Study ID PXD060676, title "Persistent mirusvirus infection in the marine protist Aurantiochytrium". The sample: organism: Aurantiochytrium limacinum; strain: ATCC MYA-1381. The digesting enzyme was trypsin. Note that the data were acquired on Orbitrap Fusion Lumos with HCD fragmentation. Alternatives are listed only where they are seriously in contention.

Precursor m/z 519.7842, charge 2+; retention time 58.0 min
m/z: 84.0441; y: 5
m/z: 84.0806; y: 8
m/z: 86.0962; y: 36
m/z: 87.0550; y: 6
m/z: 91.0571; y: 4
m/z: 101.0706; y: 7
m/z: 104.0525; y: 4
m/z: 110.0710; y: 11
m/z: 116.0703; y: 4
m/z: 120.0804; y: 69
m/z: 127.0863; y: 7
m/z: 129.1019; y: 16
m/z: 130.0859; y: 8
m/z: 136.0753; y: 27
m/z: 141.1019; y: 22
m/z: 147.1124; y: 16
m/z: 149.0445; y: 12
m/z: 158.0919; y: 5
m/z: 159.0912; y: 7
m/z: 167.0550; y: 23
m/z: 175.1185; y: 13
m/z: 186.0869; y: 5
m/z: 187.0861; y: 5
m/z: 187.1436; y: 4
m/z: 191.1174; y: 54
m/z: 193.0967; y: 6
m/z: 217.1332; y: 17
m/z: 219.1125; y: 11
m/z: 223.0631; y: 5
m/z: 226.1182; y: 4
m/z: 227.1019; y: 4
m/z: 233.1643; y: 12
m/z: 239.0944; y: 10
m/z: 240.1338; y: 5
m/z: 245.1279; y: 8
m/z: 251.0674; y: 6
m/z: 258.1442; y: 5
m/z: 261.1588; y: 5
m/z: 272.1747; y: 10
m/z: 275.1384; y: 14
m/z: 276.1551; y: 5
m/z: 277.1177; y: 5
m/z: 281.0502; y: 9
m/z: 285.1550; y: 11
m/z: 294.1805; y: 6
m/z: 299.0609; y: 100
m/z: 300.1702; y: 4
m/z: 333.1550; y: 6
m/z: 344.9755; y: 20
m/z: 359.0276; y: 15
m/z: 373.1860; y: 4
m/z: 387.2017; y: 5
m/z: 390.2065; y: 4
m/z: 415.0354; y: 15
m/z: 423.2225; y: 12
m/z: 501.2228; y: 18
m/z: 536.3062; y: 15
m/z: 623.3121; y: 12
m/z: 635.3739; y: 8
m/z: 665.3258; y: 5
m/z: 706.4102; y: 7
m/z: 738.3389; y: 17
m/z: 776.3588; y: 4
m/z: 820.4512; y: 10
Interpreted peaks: 84.0441 [imm E-H2O], 84.0806 [imm K-NH3], 86.0962 [imm L/I], 87.0550 [imm N], 120.0804 [imm F], 129.1019 [y1-H2O], 130.0859 [y1-NH3], 147.1124 [y1], 191.1174 [a2], 219.1125 [b2], 258.1442 [y2-H2O], 276.1551 [y2], 285.1550 [int NAV], 333.1550 [b3], 423.2225 [y3], 536.3062 [y4], 635.3739 [y5], 706.4102 [y6], 820.4512 [y7]
Proposed sequence: AFNAVLFEK (prob. 0.99)
Bonds covered: 7 of 8
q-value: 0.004
Neutral mass: 1037.554 Da
Residues whose order the peaks leave open: A1-F2